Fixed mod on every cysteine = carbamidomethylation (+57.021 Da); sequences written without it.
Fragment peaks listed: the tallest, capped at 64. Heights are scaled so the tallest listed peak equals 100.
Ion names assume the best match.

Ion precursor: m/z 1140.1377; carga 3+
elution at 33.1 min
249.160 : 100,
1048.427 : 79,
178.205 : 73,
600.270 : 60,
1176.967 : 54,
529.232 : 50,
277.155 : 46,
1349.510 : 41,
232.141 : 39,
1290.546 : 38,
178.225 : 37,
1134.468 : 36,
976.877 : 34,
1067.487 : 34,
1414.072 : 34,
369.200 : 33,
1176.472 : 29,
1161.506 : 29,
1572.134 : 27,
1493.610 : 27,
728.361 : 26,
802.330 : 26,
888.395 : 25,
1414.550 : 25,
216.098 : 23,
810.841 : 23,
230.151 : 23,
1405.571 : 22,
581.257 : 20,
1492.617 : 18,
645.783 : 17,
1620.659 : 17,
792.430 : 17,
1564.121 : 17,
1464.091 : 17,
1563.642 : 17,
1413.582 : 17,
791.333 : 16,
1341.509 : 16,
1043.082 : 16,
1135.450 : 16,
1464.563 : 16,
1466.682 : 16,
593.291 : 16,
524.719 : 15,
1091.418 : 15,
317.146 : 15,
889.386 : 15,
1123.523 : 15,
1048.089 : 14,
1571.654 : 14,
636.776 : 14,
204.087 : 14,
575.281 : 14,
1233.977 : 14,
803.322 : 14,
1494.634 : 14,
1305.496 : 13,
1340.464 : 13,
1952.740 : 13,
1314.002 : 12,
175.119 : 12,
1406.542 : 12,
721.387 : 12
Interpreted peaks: 175.119 -> y1; 216.098 -> int(SQ); 230.151 -> int(TK); 232.141 -> y2; 249.160 -> a2; 277.155 -> b2; 317.146 -> int(SQT); 369.200 -> y3; 524.719 -> y8^2; 529.232 -> y4; 575.281 -> b5-18; 581.257 -> y9^2; 593.291 -> b5; 600.270 -> y5; 636.776 -> y10-18^2; 645.783 -> y10^2; 721.387 -> b6; 728.361 -> y6; 792.430 -> b7; 802.330 -> y13-17^2; 810.841 -> y13^2; 888.395 -> y7; 976.877 -> y16^2; 1048.089 -> y27^3; 1048.427 -> y8; 1067.487 -> b9; 1091.418 -> y18^2; 1134.468 -> p-17^3; 1161.506 -> y9; 1176.472 -> y20^2; 1176.967 -> b21-18^2; 1233.977 -> y21^2; 1290.546 -> y10; 1305.496 -> y22-17^2; 1314.002 -> y22^2; 1349.510 -> y23^2; 1405.571 -> y11; 1413.582 -> y24^2; 1414.072 -> y24^2 isotope; 1464.091 -> y25^2; 1466.682 -> b13; 1492.617 -> y12; 1493.610 -> y12 isotope; 1571.654 -> y27^2; 1620.659 -> y13; 1952.740 -> y16
Matches:
1) YISQTKACDGINDCGDQSDELCCKACHGR (firm)
Molecular formula: C133H212N44O52S5 | Intensity explained: 77% | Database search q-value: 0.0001 | Neutral mass: 3417.391 Da | Residues the ladder does not order: Y1-I2, S3-Q4, G10-I11, N12-D13, C14-D16

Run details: Material from Macaca mulatta was analysed. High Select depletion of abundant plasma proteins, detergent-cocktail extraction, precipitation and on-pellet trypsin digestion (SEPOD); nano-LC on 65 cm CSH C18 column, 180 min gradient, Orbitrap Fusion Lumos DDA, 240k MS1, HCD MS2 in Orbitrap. Recorded for this sample: material: depleted plasma; health: cortical injury of primary motor cortex; time: 14 days after injury (before second infusion). Proteolysis was carried out with trypsin. Instrument: Orbitrap Fusion Lumos (fragmentation by HCD).